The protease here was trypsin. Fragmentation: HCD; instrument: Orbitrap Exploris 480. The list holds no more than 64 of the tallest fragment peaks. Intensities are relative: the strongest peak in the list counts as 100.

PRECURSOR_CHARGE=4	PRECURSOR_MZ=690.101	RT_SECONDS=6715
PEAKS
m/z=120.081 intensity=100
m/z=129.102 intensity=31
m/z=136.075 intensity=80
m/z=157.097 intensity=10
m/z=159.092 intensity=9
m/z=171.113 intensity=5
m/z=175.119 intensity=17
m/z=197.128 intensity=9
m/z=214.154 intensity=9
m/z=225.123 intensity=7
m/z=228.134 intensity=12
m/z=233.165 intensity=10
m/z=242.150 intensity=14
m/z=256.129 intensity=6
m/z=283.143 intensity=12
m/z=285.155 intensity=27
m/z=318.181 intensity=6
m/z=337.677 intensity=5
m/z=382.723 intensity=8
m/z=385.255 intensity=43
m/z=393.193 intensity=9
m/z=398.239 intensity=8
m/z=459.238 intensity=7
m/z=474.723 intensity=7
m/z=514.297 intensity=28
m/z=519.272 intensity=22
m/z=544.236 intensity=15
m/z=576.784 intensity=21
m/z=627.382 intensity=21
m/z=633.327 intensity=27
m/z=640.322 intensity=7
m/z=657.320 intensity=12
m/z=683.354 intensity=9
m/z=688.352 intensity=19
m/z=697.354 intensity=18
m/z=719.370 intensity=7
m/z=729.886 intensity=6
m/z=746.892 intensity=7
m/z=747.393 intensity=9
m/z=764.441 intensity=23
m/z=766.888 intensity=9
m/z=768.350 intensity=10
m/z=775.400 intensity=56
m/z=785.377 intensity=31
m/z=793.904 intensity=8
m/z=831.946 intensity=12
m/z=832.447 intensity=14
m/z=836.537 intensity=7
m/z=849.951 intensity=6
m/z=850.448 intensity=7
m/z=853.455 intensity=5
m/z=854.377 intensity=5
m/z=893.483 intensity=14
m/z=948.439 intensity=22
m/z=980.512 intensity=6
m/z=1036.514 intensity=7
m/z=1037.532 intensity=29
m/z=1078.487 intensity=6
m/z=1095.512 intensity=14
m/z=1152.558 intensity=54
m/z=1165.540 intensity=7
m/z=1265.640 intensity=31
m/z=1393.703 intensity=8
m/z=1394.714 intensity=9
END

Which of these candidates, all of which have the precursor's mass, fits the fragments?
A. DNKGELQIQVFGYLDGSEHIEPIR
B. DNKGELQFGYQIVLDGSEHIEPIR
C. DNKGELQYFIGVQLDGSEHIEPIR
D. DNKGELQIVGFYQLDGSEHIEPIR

Option C.

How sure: confident
Peak assignments:
- immonium F, 120.081
- internal GV-28, 129.102
- immonium Y, 136.075
- internal GV, 157.097
- internal IG, 171.113
- y(1), 175.119
- internal LQ-28, 214.154
- internal VQ, 228.134
- internal LQ, 242.150
- internal GVQ, 285.155
- internal FIG, 318.181
- y(6)(2+), 382.723
- y(3), 385.255
- b(7)(2+), 393.193
- internal IGVQ, 398.239
- b(8)(2+), 474.723
- y(4), 514.297
- y(9)(2+), 519.272
- b(5), 544.236
- y(10)(2+), 576.784
- y(5), 627.382
- y(11)(2+), 633.327
- b(6), 657.320
- y(12)-18(2+), 688.352
- y(12)(2+), 697.354
- y(13)(2+), 746.892
- y(13)(2+) M+1, 747.393
- y(6), 764.441
- y(14)-17(2+), 766.888
- b(7)-17, 768.350
- y(14)(2+), 775.400
- b(7), 785.377
- y(15)(2+), 831.946
- y(15)(2+) M+1, 832.447
- y(7), 893.483
- b(8), 948.439
- y(8), 980.512
- y(9), 1037.532
- b(9)-17, 1078.487
- b(9), 1095.512
- y(10), 1152.558
- y(12), 1393.703
- y(12) M+1, 1394.714